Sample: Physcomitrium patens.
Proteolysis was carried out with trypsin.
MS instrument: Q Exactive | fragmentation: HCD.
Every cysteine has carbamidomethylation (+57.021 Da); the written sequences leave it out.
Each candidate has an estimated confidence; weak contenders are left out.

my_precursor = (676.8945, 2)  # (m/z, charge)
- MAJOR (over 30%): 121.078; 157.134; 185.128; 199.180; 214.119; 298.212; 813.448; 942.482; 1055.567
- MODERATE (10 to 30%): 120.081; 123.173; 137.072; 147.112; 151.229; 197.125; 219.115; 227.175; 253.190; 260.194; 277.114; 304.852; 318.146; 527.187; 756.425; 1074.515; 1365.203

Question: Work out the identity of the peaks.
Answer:
| m/z | ion |
|---|---|
| 147.11 | y1 |
| 260.19 | y2 |
| 756.43 | y8 |
| 813.45 | y9 |
| 942.48 | y10 |
| 1055.57 | y11 |
| 185.13 | b2 |
| 298.21 | b3 |
| 157.13 | a2 |
| 199.18 | internal-II-CO |
| 227.18 | internal-II |

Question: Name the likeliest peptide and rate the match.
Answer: AIIIEGGGGPEVLK 0.99

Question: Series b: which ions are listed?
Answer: b2 and b3.